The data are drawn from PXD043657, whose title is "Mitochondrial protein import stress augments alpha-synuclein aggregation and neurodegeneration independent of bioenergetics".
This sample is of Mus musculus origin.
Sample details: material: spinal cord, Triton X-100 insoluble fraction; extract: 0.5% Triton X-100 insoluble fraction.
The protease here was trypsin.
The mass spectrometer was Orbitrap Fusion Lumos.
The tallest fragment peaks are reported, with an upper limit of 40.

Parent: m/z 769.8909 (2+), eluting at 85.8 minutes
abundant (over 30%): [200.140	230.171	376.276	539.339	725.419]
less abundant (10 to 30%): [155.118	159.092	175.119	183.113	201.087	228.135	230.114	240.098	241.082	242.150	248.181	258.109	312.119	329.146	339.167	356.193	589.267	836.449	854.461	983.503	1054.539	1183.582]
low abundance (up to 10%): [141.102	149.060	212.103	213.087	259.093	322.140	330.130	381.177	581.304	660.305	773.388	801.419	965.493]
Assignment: NLQEAEEWYK[TMT6plex]
Posterior probability: 99%
Other possibilities: none close
Theoretical neutral mass: 1537.7616 Da
Share of listed intensity explained: 82%
Bond coverage: 8 of 9
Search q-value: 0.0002
Precursor neutral mass: 1537.767 Da
Peak annotations:
mz,ion
159.092,immonium W
200.140,a2
201.087,int. EA
228.135,b2
230.114,int. QE-CO
230.171,tag ion
240.098,int. QE-H2O
241.082,int. EE-H2O
242.150,int. LQ
258.109,int. QE
259.093,int. EE
312.119,int. EAE-H2O
329.146,int. QEA
330.130,int. EAE
339.167,b3-NH3
356.193,b3
376.276,y1
539.339,y2
725.419,y3
836.449,y4-H2O
854.461,y4
965.493,y5-H2O
983.503,y5
1054.539,y6
1183.582,y7